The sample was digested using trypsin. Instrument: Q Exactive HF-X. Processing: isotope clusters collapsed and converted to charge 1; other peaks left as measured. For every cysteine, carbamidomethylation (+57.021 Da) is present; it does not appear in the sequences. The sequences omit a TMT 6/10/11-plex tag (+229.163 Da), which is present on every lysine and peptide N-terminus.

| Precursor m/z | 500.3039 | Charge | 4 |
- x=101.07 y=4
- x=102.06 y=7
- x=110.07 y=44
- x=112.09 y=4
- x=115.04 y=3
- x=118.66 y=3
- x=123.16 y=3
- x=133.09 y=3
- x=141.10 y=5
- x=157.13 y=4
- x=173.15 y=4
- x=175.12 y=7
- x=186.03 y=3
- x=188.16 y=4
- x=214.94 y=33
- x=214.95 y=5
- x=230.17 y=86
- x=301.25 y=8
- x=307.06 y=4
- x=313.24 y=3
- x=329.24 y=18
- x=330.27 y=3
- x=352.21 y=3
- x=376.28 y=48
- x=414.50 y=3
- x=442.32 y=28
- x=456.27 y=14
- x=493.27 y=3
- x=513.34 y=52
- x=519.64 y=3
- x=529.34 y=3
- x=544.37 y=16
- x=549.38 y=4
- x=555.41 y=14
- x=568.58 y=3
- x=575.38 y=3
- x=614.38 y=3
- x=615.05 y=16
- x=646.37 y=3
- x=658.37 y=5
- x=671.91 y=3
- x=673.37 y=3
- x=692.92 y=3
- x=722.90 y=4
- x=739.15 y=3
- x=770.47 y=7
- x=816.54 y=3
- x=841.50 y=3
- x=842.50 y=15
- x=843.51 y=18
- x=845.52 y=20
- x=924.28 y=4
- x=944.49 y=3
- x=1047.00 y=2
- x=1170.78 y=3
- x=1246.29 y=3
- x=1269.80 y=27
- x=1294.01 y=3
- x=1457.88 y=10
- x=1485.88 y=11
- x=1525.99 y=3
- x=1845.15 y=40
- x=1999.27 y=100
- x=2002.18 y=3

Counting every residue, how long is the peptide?
Peptide length = 12 residues.

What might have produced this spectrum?
VLLQGKGDSEHK 99%

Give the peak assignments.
[(376.28, "y(1)"), (513.34, "y(2)"), (658.37, "y(8)^2"), (519.64, "y(10)^3"), (329.24, "b(1)"), (442.32, "b(2)"), (555.41, "b(3)"), (549.38, "b(6)^2"), (1269.80, "b(8)"), (1485.88, "b(10)"), (301.25, "a(1)"), (1457.88, "a(10)"), (101.07, "imm Q"), (102.06, "imm E"), (110.07, "imm H"), (230.17, "intact tag")]

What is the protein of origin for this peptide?
Myosin-9 (MYH9, P35579), residues 1235 to 1246.

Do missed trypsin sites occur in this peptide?
1, C-terminal to K6.